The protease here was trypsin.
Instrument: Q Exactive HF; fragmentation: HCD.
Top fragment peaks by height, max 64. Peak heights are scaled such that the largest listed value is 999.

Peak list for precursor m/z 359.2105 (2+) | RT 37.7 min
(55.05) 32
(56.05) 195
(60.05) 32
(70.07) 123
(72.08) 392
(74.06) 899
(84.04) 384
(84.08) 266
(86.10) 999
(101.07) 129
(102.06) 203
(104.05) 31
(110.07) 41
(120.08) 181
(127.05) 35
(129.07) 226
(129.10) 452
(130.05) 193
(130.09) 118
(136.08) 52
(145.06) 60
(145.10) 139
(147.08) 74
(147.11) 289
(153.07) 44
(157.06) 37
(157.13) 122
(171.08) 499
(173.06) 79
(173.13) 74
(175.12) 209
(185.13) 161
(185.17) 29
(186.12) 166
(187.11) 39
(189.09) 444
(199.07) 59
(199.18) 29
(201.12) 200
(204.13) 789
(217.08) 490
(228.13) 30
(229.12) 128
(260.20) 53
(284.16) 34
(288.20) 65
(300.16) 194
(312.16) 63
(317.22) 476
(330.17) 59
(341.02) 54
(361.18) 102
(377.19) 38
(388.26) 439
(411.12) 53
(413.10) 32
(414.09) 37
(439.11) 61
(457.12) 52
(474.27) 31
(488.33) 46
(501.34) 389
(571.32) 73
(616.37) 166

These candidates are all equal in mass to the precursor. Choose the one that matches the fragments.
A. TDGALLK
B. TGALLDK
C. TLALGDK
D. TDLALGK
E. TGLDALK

TDLALGK, listed as D. The number of matched b and y ions is 5 for A, 2 for B, 2 for C, 8 for D and 3 for E.

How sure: 0.99
Fragment matches: 74.06 a(1), 84.08 immonium K-NH3, 86.10 immonium L/I, 129.10 y(1)-H2O, 130.09 y(1)-NH3, 147.11 y(1), 157.13 int. LA-CO, 185.13 int. LA, 186.12 y(2)-H2O, 187.11 y(2)-NH3, 189.09 a(2), 199.07 b(2)-H2O, 201.12 int. DL-CO, 204.13 y(2), 217.08 b(2), 229.12 int. DL, 300.16 int. DLA, 312.16 b(3)-H2O, 317.22 y(3), 330.17 b(3), 388.26 y(4), 501.34 y(5), 616.37 y(6)